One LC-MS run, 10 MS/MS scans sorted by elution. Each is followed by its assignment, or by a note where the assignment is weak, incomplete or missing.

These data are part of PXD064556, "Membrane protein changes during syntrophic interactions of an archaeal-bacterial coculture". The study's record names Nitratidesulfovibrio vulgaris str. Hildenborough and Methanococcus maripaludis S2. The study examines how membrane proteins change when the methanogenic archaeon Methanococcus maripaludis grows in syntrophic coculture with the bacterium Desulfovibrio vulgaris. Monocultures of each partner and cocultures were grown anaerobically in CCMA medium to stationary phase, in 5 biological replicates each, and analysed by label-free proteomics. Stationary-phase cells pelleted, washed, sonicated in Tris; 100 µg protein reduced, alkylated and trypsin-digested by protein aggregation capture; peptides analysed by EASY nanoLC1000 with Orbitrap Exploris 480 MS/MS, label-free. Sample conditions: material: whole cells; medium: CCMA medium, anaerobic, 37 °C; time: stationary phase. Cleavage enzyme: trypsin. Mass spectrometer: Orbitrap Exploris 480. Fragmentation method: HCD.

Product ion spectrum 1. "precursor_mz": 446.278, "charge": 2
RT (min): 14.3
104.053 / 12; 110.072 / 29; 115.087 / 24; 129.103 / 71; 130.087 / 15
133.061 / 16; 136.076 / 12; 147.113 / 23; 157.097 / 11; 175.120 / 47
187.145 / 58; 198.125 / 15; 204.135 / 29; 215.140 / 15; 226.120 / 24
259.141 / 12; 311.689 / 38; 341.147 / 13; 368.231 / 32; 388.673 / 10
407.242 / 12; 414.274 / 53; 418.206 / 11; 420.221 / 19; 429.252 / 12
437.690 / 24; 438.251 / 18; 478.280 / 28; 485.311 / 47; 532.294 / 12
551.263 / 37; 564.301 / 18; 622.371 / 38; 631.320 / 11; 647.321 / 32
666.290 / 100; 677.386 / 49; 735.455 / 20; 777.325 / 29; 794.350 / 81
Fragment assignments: no assignments
Peptide matches: no confident match
Observed mass: 890.541 Da

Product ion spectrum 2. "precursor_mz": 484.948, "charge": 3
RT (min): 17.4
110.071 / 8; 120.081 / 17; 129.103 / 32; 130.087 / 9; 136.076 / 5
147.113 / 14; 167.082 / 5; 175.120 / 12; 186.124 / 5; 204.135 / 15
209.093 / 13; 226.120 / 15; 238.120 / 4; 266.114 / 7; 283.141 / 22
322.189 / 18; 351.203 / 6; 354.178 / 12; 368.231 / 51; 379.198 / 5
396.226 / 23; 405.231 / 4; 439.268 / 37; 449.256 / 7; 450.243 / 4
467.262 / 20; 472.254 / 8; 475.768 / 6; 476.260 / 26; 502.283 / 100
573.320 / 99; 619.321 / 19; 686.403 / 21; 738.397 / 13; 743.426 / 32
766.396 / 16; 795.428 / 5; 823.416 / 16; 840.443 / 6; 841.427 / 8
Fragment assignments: F immonium = 120.08, y1-H2O = 129.10, y1-NH3 = 130.09, Y immonium = 136.08, y1 = 147.11, b6-NH3^2 = 396.23, b8-H2O^2 = 502.28
Peptide matches:
* KQLKFYNVDAVK - possible
Observed mass: 1451.822 Da

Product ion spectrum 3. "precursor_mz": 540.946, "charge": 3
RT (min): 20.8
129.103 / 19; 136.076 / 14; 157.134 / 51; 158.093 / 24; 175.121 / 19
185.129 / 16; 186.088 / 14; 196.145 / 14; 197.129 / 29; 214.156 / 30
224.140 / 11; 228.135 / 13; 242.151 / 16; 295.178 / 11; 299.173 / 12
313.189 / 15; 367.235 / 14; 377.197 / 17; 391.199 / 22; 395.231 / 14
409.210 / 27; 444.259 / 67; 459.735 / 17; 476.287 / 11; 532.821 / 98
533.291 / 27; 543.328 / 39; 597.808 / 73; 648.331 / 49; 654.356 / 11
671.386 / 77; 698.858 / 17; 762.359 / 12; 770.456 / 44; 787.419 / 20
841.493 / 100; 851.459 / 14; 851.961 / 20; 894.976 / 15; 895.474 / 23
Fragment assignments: no assignments
Peptide matches: unknown
Observed mass: 1619.816 Da
Part of the spectrum fits: QLAVQVPTAR (2+, m/z 541.82): b2 = 242.15, b3 = 313.19, y4 = 444.26, y5 = 543.33, y6 = 671.39, y7 = 770.46, y8 = 841.49

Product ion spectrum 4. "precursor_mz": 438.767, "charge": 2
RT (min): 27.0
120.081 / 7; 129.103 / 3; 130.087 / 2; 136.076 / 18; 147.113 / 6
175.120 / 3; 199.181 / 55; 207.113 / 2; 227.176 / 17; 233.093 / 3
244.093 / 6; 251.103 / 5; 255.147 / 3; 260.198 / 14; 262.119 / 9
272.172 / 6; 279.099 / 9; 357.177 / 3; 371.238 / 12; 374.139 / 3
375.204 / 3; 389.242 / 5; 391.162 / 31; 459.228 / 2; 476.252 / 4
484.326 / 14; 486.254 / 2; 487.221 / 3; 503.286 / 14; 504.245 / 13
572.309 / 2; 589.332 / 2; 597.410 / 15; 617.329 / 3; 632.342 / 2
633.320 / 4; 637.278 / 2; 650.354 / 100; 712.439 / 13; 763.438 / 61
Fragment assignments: F immonium = 120.08, y1-H2O = 129.10, y1-NH3 = 130.09, y1 = 147.11, a2 = 199.18, b2 = 227.18, internal-NE = 244.09, y2 = 260.20, internal-FN = 262.12, internal-NEI = 357.18, internal-LFN = 375.20, y3 = 389.24, internal-FNE = 391.16, y4-NH3 = 486.25, y4 = 503.29, internal-LFNE = 504.25, b5 = 617.33, y5-H2O = 632.34, y5 = 650.35, y6 = 763.44
Peptide matches:
* ILFNEIK - confident
Explained intensity: 74%
Species: Methanococcus maripaludis
Observed mass: 875.519 Da
Stretches of unproven order: none

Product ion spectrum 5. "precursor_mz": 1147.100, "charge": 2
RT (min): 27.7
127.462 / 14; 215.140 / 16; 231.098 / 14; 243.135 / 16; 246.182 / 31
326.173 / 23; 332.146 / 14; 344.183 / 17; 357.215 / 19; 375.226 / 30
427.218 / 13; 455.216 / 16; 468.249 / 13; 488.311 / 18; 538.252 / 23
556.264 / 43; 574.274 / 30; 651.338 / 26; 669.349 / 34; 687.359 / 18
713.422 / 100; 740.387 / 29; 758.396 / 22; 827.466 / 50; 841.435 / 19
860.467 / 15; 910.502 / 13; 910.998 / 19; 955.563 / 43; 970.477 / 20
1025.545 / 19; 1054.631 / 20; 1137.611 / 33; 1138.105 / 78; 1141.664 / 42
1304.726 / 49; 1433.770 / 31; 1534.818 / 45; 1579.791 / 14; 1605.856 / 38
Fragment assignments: no assignments
Peptide matches: unidentified
Observed mass: 2292.185 Da

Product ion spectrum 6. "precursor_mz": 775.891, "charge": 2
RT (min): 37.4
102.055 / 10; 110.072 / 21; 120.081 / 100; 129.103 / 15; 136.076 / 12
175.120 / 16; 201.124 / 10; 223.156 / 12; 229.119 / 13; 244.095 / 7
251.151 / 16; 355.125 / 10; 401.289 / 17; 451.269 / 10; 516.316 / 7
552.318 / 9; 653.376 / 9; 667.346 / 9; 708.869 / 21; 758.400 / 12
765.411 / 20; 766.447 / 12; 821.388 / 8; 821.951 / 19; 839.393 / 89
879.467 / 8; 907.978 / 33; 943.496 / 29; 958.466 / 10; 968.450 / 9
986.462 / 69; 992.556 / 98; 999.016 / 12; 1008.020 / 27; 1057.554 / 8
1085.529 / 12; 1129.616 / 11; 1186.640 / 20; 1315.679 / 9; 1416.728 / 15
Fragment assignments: E immonium = 102.06, Y immonium = 136.08, y1 = 175.12
Peptide matches:
* NAYAMLEGLDGQLR - unlikely
Observed mass: 1549.767 Da

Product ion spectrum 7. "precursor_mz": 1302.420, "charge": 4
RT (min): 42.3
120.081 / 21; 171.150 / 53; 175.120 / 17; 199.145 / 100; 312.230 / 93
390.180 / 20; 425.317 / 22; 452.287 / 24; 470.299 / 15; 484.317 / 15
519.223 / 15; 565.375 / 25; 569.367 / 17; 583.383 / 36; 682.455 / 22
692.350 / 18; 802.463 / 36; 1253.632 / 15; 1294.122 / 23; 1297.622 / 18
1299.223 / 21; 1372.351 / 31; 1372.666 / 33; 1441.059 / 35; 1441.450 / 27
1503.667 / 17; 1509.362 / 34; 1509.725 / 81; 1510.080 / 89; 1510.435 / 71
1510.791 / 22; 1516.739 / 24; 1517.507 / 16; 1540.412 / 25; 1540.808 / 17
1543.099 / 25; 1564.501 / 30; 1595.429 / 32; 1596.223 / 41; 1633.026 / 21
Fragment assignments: no assignments
Peptide matches: not identified
Observed mass: 5205.651 Da

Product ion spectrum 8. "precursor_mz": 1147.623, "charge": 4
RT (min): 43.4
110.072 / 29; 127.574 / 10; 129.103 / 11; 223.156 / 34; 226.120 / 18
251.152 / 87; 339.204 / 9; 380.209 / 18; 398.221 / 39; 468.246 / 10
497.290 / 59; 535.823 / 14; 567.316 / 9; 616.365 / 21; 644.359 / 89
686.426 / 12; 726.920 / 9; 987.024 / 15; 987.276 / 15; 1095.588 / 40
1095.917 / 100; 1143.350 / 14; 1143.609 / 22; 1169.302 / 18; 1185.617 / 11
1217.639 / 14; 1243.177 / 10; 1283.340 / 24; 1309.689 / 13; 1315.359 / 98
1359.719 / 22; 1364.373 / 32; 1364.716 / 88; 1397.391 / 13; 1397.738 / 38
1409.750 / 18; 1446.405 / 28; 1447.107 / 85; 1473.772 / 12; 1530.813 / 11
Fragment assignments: no assignments
Peptide matches: no confident match
Observed mass: 4586.463 Da

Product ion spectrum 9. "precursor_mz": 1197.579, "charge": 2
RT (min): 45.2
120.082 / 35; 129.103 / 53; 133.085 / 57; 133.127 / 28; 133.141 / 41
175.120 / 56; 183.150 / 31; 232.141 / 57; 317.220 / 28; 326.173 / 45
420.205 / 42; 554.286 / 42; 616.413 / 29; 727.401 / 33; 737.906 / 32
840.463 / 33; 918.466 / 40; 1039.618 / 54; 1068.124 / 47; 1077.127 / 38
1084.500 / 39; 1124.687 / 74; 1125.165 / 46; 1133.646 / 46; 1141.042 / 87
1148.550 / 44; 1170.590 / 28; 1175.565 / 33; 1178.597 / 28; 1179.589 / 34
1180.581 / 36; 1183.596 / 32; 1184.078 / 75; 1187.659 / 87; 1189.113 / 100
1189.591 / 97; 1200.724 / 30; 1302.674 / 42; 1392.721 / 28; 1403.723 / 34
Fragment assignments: no assignments
Peptide matches: none found
Observed mass: 2393.143 Da

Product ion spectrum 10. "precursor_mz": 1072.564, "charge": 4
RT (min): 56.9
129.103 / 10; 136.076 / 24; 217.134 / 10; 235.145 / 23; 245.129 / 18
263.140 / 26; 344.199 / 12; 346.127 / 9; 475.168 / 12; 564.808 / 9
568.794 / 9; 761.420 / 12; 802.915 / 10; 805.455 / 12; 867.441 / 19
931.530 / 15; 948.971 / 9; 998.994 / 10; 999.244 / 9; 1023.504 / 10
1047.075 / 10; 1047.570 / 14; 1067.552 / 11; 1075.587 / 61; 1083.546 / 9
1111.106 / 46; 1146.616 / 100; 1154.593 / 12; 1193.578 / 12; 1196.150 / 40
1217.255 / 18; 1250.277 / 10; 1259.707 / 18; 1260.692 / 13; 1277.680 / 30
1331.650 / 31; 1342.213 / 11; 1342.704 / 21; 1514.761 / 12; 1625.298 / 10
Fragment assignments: no assignments
Peptide matches: no peptide assigned
Observed mass: 4286.227 Da